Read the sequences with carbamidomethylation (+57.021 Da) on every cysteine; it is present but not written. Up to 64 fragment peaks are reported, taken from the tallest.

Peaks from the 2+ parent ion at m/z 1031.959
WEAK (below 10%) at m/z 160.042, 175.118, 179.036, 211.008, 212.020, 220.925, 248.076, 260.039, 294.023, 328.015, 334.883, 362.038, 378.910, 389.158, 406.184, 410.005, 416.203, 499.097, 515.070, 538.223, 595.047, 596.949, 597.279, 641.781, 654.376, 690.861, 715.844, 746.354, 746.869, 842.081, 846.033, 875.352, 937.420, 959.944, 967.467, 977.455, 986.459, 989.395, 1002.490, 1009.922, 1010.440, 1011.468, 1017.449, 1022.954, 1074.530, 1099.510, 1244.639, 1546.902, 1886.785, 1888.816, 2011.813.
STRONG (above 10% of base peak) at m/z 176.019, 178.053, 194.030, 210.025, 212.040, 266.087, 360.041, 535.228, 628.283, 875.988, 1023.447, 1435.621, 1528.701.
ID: RMQPDCSNPLTLDECAR, 99%
Formula: C81H135N27O30S3
Calculated mass: 2061.9030 Da
Share of listed intensity explained: 22%
Bonds covered: 8 of 16
From protein: Tuftelin-interacting protein 11 (TFIP11, Q9UBB9)
Position in protein: 386-402
Measured neutral mass: 2061.903 Da
Order not shown by the fragments: R1-Q3, P4-D5, C6-S7, L10-D13, C15-A16
Fragment ions: 1023.447 p-NH3 2+, 535.228 y4, 628.283 b5, 1435.621 y12, 1528.701 b13, 175.118 y1, 406.184 y3, 989.395 b8, 1022.954 p-H2O 2+, 389.158 y3-NH3, 416.203 b3, 1074.530 y9, 1888.816 b16, 875.352 b7, 977.455 y8, 641.781 b11-H2O 2+

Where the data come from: Species listed for the study: Homo sapiens and Mus musculus. The proteins underwent trypsin digestion. The mass spectrometer was Q Exactive.